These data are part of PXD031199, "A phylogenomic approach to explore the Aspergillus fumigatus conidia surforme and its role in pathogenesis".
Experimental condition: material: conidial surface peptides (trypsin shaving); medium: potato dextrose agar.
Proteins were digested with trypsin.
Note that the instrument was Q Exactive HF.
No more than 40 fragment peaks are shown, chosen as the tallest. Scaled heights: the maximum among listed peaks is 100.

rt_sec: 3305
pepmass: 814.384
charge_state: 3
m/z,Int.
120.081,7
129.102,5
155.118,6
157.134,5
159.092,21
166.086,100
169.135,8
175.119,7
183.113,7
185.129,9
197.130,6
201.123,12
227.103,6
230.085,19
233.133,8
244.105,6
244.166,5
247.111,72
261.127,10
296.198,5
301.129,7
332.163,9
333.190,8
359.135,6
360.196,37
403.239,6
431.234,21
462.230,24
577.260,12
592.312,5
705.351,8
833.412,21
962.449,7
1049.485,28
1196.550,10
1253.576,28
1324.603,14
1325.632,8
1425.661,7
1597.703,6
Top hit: VM[Oxidation]IAIGGWGDTAGFSEGAKDEASR [confident, 99%]
Mods: oxidation on M2; Elemental formula: C104H161N29O37S; Calculated mass: 2440.1329 Da; Precursor neutral mass: 2440.130 Da
Fragment ions:
247.111: b2
360.196: b3
1049.485: y10
1253.576: y12
462.230: y4
159.092: immonium W
431.234: b4
833.412: y8
1324.603: y13
577.260: y5
261.127: int. M[Oxidation]I
1196.550: y11
332.163: int. M[Oxidation]IA
185.129: int. IA
333.190: y3
233.133: int. M[Oxidation]I-CO
705.351: y6
962.449: y9
301.129: int. GGW
1425.661: y14
175.119: y1
120.081: immonium F
183.113: b2-CH4SO
359.135: int. WGD
403.239: a4
1597.703: y16
157.134: int. IA-CO
296.198: b3-CH4SO